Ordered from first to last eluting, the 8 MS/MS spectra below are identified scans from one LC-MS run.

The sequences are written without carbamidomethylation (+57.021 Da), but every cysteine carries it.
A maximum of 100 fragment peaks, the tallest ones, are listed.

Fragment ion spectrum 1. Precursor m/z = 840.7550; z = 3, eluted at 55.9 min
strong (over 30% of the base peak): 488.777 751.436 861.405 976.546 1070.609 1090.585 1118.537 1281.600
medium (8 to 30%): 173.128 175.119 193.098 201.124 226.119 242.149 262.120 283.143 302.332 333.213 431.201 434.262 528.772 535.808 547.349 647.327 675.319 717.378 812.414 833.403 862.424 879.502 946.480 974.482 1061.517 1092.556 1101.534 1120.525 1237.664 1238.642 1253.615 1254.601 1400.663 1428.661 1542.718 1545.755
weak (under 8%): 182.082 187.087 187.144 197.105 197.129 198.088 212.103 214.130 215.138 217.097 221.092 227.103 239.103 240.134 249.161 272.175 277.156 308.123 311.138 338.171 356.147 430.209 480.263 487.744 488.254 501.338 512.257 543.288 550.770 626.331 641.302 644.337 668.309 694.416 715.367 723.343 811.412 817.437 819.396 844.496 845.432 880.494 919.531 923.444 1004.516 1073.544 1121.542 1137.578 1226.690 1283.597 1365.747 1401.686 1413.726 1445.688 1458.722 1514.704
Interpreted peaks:
m/z 333.213: y3 +SVK
m/z 434.262: y4 +T
m/z 547.349: y5 +L
m/z 694.416: y6 +F
m/z 751.436: y7 +G
m/z 879.502: y8 +Q
m/z 976.546: y9 +P
m/z 488.777: y9²⁺
m/z 1090.585: y10 +N
m/z 1237.664: y11 +F
m/z 214.130: b2 +GR
m/z 512.257: b5 +PNS
m/z 675.319: b6 +Y
m/z 338.171: b6²⁺
m/z 861.405: b7 +W
m/z 431.201: b7²⁺
m/z 974.482: b8 +L
m/z 487.744: b8²⁺
m/z 1061.517: b9 +S
m/z 1118.537: b10 +G
m/z 1281.600: b11 +Y
m/z 641.302: b11²⁺
m/z 1428.661: b12 +F
m/z 1542.718: b13 +N
m/z 480.263: y9-NH3²⁺
m/z 1073.544: y10-NH3
m/z 197.105: b2-NH3
m/z 550.770: b10-H2O²⁺
m/z 647.327: a6
m/z 833.403: a7
m/z 1253.615: a11
m/z 173.128: int(LS-CO)
m/z 187.144: int(LT-CO)
m/z 193.098: int(GY-CO)
m/z 197.129: int(LT-H2O)
m/z 201.124: int(LS)
m/z 212.103: int(PN)
m/z 215.138: int(LT)
m/z 221.092: int(GY)
m/z 226.119: int(PQ)
m/z 262.120: int(FN)
m/z 283.143: int(YF-CO)
m/z 308.123: int(SGY)
m/z 311.138: int(YF)
m/z 430.209: int(PQGF)
m/z 543.288: int(PQGFL)
m/z 644.337: int(PQGFLT)
ID: GRPNSYWLSGYFNPQGFLTSVK picked at isotope +2 (0.98)
Formula: C118H168N30O32; Matched intensity: 61%; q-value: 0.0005; Organism: Giardia duodenalis

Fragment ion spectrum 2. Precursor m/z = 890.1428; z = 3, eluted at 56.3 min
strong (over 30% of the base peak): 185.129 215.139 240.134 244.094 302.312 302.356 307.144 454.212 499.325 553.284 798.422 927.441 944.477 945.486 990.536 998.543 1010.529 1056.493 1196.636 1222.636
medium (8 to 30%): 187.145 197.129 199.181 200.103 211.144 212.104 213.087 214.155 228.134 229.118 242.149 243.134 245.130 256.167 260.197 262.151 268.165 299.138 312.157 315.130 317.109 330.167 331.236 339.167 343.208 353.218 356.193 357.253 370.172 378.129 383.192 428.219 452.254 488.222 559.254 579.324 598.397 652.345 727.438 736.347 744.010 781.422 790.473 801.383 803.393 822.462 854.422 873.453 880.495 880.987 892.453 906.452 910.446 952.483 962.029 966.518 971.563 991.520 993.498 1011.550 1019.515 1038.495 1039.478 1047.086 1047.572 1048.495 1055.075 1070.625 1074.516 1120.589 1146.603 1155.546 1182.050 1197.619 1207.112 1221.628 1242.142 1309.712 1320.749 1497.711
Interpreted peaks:
m/z 260.197: y2 +LK
m/z 331.236: y3 +A
m/z 499.325: y5 +PA
m/z 598.397: y6 +V
m/z 727.438: y7 +E
m/z 971.563: y9 +ML
m/z 1070.625: y10 +V
m/z 880.495: y16²⁺
m/z 962.029: y17²⁺ +Y
m/z 990.536: y18²⁺ +G
m/z 1047.086: y19²⁺ +L
m/z 1120.589: y20²⁺ +M(+15.99)
m/z 1242.142: y23²⁺ +AGD
m/z 185.129: b2 +IA
m/z 256.167: b3 +A
m/z 428.219: b5 +GD
m/z 1197.619: y22-H2O²⁺
m/z 200.103: int(AAG)
m/z 240.134: int(PAA)
m/z 244.094: int(AGD)
m/z 268.165: int(VPA)
m/z 315.130: int(AAGD)
m/z 353.218: int(PAAL)
ID: IAAGDM(+15.99)LGYDQPVHIVMLEVPAALK picked at isotope +1 (0.90)
Formula: C120H195N29O35S2; Matched intensity: 28%; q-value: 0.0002; Organism: Giardia duodenalis

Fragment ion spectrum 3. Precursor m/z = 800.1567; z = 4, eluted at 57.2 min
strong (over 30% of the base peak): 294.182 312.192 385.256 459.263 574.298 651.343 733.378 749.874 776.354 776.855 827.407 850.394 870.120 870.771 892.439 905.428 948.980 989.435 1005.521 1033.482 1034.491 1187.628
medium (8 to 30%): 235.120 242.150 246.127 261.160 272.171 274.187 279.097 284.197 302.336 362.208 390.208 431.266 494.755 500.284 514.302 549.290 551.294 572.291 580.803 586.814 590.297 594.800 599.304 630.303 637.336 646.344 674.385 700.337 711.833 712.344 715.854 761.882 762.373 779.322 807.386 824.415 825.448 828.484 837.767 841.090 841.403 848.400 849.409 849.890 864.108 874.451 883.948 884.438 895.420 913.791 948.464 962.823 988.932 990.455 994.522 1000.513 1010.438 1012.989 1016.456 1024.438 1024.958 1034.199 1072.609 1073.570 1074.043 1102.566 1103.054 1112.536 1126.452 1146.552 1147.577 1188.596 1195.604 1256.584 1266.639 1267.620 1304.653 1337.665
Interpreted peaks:
m/z 390.208: y3 +SQR
m/z 824.415: y7
m/z 1195.604: y11
m/z 1266.639: y12 +A
m/z 1337.665: y13 +A
m/z 761.882: y15²⁺ +NA
m/z 827.407: y16²⁺ +M
m/z 883.948: y17²⁺ +I
m/z 948.464: y18²⁺ +E
m/z 1012.989: y19²⁺ +E
m/z 494.755: b8²⁺
m/z 551.294: b9²⁺ +L
m/z 586.814: b10²⁺ +A
m/z 651.343: b11²⁺ +E
m/z 715.854: b12²⁺ +E
m/z 807.386: y7-NH3
ID: KVRPFAECLAEEIMNAAAGADKSYAISQR picked at isotope +1 (0.90)
Formula: C137H222N40O44S2; Matched intensity: 12%; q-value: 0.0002; Organism: Giardia duodenalis

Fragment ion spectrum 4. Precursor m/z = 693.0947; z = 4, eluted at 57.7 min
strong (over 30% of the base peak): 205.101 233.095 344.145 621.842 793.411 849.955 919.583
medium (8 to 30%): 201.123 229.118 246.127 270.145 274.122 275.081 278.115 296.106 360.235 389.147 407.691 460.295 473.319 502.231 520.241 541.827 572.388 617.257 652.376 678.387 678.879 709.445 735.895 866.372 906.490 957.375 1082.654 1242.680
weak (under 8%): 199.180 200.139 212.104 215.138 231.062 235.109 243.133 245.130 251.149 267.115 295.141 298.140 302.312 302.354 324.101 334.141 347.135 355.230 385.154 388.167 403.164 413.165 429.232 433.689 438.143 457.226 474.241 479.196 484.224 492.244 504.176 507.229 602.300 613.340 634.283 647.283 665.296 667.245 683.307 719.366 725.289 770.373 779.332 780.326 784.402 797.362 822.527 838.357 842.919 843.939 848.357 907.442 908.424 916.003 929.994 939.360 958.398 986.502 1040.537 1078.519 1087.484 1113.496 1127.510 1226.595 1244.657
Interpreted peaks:
m/z 360.235: y3 +GKR
m/z 473.319: y4 +I
m/z 572.388: y5 +V
m/z 709.445: y6 +H
m/z 355.230: y6²⁺
m/z 822.527: y7 +I
m/z 919.583: y8 +P
m/z 460.295: y8²⁺
m/z 1082.654: y9 +Y
m/z 541.827: y9²⁺
m/z 1242.680: y10 +C
m/z 621.842: y10²⁺
m/z 678.387: y11²⁺ +I
m/z 735.895: y12²⁺ +D
m/z 793.411: y13²⁺ +D
m/z 849.955: y14²⁺ +L
m/z 906.490: y15²⁺ +I
m/z 986.502: y16²⁺ +C
m/z 233.095: b2 +TM
m/z 334.141: b3 +T
m/z 520.241: b5 +SV
m/z 683.307: b6 +Y
m/z 797.362: b7 +N
m/z 957.375: b8 +C
m/z 784.402: y13-H2O²⁺
m/z 403.164: b4-H2O
m/z 502.231: b5-H2O
m/z 665.296: b6-H2O
m/z 779.332: b7-H2O
m/z 780.326: b7-NH3
m/z 939.360: b8-H2O
m/z 205.101: a2
m/z 201.123: int(LD-CO)
m/z 229.118: int(LD)
m/z 231.062: int(DD)
m/z 246.127: int(CI-CO)
m/z 251.149: int(IH)
m/z 274.122: int(CI)
m/z 275.081: int(NC)
m/z 278.115: int(YN)
m/z 296.106: int(CY-CO)
m/z 324.101: int(CY)
m/z 344.145: int(LDD)
m/z 388.167: int(NCI)
m/z 389.147: int(DIC)
m/z 438.143: int(YNC)
m/z 457.226: int(ILDD)
m/z 504.176: int(DDIC)
ID: TMTSVYNCILDDICYPIHVIGKR picked at isotope +1 (0.99)
Formula: C121H194N32O36S3; Matched intensity: 74%; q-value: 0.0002

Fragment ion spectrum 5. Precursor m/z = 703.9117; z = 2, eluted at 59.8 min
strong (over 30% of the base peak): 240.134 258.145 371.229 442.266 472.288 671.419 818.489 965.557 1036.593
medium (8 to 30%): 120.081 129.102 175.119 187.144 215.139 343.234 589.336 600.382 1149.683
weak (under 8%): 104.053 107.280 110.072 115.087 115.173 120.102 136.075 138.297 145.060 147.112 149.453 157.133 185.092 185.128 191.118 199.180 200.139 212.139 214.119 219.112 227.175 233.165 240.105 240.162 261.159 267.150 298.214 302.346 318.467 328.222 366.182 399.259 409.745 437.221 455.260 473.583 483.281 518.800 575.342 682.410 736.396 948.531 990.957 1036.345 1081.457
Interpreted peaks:
m/z 175.119: y1 +R
m/z 472.288: y4 +PSL
m/z 600.382: y5 +K
m/z 671.419: y6 +A
m/z 818.489: y7 +F
m/z 409.745: y7²⁺
m/z 965.557: y8 +F
m/z 483.281: y8²⁺
m/z 1036.593: y9 +A
m/z 518.800: y9²⁺
m/z 1149.683: y10 +L
m/z 575.342: y10²⁺
m/z 145.060: b1 +(+43.01)-T
m/z 258.145: b2 +L
m/z 371.229: b3 +L
m/z 442.266: b4 +A
m/z 589.336: b5 +F
m/z 736.396: b6 +F
m/z 455.260: y4-NH3
m/z 948.531: y8-NH3
m/z 240.134: b2-H2O
m/z 343.234: a3
m/z 157.133: int(LA-CO)
m/z 185.092: int(PS)
m/z 185.128: int(LA)
m/z 191.118: int(AF-CO)
m/z 199.180: int(LL-CO)
m/z 200.139: int(AK)
m/z 219.112: int(AF)
m/z 227.175: int(LL)
m/z 298.214: int(LLA)
m/z 366.182: int(AFF)
m/z 437.221: int(AFFA)
m/z 120.081: immonium F
ID: (+43.01)-TLLAFFAKPSLR (0.90)
Formula: C67H107N17O16; Mass error: +0.5 ppm; Matched intensity: 88%; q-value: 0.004; Organism: Giardia duodenalis

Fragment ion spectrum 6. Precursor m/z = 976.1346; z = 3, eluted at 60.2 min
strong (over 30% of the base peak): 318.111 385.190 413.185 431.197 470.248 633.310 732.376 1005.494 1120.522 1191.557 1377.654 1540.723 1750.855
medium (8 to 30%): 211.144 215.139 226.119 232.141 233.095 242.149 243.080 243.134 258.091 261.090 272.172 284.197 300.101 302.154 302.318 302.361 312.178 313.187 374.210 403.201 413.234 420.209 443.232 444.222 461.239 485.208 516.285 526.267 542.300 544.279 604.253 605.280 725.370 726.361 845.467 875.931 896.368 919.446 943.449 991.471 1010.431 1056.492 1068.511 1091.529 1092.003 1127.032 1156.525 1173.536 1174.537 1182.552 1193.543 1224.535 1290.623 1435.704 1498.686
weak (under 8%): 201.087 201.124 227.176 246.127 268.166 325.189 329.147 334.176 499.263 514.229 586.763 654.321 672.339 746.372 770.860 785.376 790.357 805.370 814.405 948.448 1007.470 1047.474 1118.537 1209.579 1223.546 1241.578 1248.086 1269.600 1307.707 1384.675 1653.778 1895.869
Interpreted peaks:
m/z 312.178: y2 +HR
m/z 470.248: y4 +GT
m/z 633.310: y5 +Y
m/z 732.376: y6 +V
m/z 845.467: y7 +L
m/z 1005.494: y8 +C
m/z 1120.522: y9 +D
m/z 1191.557: y10 +A
m/z 1290.623: y11 +V
m/z 1377.654: y12 +S
m/z 1540.723: y13 +Y
m/z 770.860: y13²⁺
m/z 1750.855: y15 +PL
m/z 875.931: y15²⁺
m/z 919.446: y16²⁺ +S
m/z 991.471: y18²⁺ +SG
m/z 1127.032: y21²⁺ +AAE
m/z 261.090: b2 +EM
m/z 318.111: b3 +G
m/z 431.197: b4 +L
m/z 544.279: b5 +L
m/z 672.339: b6 +Q
m/z 814.405: b8 +AA
m/z 943.449: b9 +E
m/z 1174.537: b12 +SGS
m/z 1384.675: b14 +PL
m/z 1173.536: y10-H2O
m/z 1047.474: y19-NH3²⁺
m/z 1182.552: y22-NH3²⁺
m/z 243.080: b2-H2O
m/z 300.101: b3-H2O
m/z 413.185: b4-H2O
m/z 526.267: b5-H2O
m/z 654.321: b6-H2O
m/z 725.370: b7-H2O
m/z 1156.525: b12-H2O
m/z 233.095: a2
m/z 403.201: a4
m/z 516.285: a5
m/z 201.087: int(AE)
m/z 211.144: int(PL)
m/z 227.176: int(LL)
m/z 242.149: int(LQ)
m/z 284.197: int(GLL)
m/z 302.154: int(MGL)
m/z 313.187: int(LQA)
m/z 329.147: int(SGSP)
m/z 374.210: int(PLY)
m/z 461.239: int(SPLY)
ID: EMGLLQAAESGSPLYSVADCLVYGTHR picked at isotope +2 (0.99)
Formula: C126H198N34O42S2; Matched intensity: 69%; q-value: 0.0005

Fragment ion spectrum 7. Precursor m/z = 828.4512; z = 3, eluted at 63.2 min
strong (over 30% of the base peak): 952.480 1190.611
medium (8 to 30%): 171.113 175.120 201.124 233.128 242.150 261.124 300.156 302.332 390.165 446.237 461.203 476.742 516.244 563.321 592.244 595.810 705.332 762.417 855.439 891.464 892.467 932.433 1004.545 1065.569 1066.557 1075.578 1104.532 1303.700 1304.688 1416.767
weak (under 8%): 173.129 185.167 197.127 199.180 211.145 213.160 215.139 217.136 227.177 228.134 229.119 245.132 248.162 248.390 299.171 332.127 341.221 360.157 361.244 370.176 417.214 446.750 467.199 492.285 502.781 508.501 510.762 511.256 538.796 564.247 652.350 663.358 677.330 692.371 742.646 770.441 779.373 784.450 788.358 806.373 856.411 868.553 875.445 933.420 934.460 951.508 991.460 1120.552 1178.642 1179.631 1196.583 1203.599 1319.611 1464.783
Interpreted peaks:
m/z 248.162: y2 +TK
m/z 361.244: y3 +L
m/z 492.285: y4 +M
m/z 563.321: y5 +A
m/z 692.371: y6 +E
m/z 855.439: y7 +Y
m/z 952.480: y8 +P
m/z 476.742: y8²⁺
m/z 1065.569: y9 +I
m/z 1178.642: y10 +L
m/z 171.113: b2 +AV
m/z 299.171: b3 +Q
m/z 663.358: b6 +LNH
m/z 762.417: b7 +V
m/z 891.464: b8 +E
m/z 446.237: b8²⁺
m/z 1004.545: b9 +I
m/z 502.781: b9²⁺
m/z 1075.578: b10 +A
m/z 1190.611: b11 +D
m/z 595.810: b11²⁺
m/z 1303.700: b12 +I
m/z 652.350: b12²⁺
m/z 1416.767: b13 +L
m/z 934.460: y8-H2O
m/z 951.508: b17-NH3²⁺
m/z 197.127: int(LT-H2O)
m/z 199.180: int(IL-CO)
m/z 201.124: int(VE-CO)
m/z 211.145: int(IP)
m/z 215.139: int(LT)
m/z 217.136: int(ML-CO)
m/z 227.177: int(IL)
m/z 228.134: int(VQ)
m/z 229.119: int(VE)
m/z 233.128: int(PY-CO)
m/z 242.150: int(QL)
m/z 245.132: int(ML)
m/z 261.124: int(PY)
m/z 300.156: int(IAD)
m/z 332.127: int(EAM)
m/z 341.221: int(VQL)
m/z 390.165: int(PYE)
m/z 417.214: int(AMLT)
m/z 461.203: int(PYEA)
m/z 592.244: int(PYEAM)
m/z 705.332: int(PYEAML)
m/z 892.467: b8 iso1
ID: AVQLNHVEIADILIPYEAMLTK picked at isotope +2 (0.99)
Formula: C113H185N27O33S; Matched intensity: 71%; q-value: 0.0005; Organism: Giardia duodenalis

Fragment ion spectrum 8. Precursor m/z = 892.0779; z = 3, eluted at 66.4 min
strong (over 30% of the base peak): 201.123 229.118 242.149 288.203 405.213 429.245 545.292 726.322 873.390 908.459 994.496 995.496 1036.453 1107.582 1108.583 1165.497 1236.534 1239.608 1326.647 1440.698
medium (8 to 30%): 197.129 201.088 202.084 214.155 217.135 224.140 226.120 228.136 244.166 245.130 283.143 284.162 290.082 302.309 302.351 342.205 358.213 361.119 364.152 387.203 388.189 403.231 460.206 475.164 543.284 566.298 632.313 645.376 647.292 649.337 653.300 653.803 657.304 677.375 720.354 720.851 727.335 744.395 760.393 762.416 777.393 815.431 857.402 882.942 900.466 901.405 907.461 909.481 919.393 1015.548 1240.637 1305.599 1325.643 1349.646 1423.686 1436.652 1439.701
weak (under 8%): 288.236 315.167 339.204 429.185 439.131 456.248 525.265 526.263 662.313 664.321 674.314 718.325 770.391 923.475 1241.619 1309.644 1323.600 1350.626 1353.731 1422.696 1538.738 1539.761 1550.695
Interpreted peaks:
m/z 288.203: y2 +IR
m/z 403.231: y3 +D
m/z 566.298: y4 +Y
m/z 726.322: y5 +C
m/z 873.390: y6 +F
m/z 1036.453: y7 +Y
m/z 1165.497: y8 +E
m/z 1236.534: y9 +A
m/z 1436.652: y11 +SI
m/z 1550.695: y12 +N
m/z 242.149: b2 +QL
m/z 405.213: b3 +Y
m/z 649.337: b5 +PF
m/z 762.416: b6 +I
m/z 1323.600: b11
m/z 224.140: b2-H2O
m/z 387.203: b3-H2O
m/z 388.189: b3-NH3
m/z 632.313: b5-NH3
m/z 1305.599: b11-H2O
m/z 214.155: a2
m/z 315.167: int(NSI)
m/z 358.213: int(PFI)
m/z 361.119: int(CEA)
m/z 364.152: int(AEY)
m/z 439.131: int(CYD)
m/z 475.164: int(CEAN)
m/z 718.325: int(PFICEA)
ID: QLYPFICEANSIAEYFCYDIR picked at isotope +2 (0.99)
Formula: C122H174N28O36S2; Matched intensity: 36%; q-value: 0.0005

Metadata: The sample is from Giardia duodenalis assemblage B. Sample conditions: strain: WBC6; material: trophozoites; genotype: wild type (untransfected); medium: modified TYI-S-33. Protein cleavage by trypsin. Instrument and fragmentation method: Q Exactive HF, HCD.